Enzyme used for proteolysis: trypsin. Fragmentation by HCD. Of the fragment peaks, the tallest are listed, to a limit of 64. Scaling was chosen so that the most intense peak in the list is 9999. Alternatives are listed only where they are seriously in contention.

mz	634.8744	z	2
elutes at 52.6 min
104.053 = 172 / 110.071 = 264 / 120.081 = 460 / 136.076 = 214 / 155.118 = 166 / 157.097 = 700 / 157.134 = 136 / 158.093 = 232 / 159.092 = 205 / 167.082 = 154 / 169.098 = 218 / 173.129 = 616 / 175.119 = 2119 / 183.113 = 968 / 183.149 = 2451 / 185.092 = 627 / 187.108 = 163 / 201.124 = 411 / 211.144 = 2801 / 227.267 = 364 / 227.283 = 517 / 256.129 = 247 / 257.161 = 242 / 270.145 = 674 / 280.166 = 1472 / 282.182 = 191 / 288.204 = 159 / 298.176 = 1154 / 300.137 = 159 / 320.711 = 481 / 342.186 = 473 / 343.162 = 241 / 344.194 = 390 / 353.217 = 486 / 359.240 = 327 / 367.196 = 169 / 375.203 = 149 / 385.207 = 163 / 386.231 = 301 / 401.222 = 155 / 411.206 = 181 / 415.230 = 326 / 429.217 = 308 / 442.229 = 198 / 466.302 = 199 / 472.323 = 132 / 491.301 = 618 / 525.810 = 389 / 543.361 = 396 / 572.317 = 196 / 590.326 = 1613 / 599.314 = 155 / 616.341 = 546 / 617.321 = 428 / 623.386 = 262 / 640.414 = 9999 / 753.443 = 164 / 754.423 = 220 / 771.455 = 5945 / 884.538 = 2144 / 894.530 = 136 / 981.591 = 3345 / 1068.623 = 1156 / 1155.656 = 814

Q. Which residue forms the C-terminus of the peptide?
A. R, arginine.

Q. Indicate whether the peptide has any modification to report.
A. Modifications to report: none.

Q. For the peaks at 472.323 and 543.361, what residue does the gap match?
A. Taking the difference yields 71.038, in agreement with alanine (A), residue mass 71.037.

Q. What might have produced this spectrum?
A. LSSPIMPAIAIR (prob. 99%)

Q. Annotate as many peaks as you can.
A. 104.053 imm M, 157.097 SP-CO internal, 158.093 y1-NH3, 167.082 SP-H2O internal, 169.098 PA internal, 173.129 a2, 175.119 y1, 183.113 b2-H2O, 183.149 PI-CO internal, 185.092 SP internal, 201.124 b2, 211.144 PI internal, 270.145 b3-H2O, 280.166 SPI-H2O internal, 282.182 PAI internal, 288.204 y2, 298.176 SPI internal, 300.137 MPA internal, 320.711 y6++, 342.186 PIM internal, 353.217 PAIA internal, 359.240 y3, 367.196 b4-H2O, 385.207 b4, 386.231 y7++, 429.217 SPIM internal, 466.302 PAIAI internal, 472.323 y4, 491.301 y9++, 525.810 y10-H2O++, 543.361 y5, 623.386 y6-NH3, 640.414 y6, 754.423 y7-NH3, 771.455 y7, 884.538 y8, 981.591 y9, 1068.623 y10, 1155.656 y11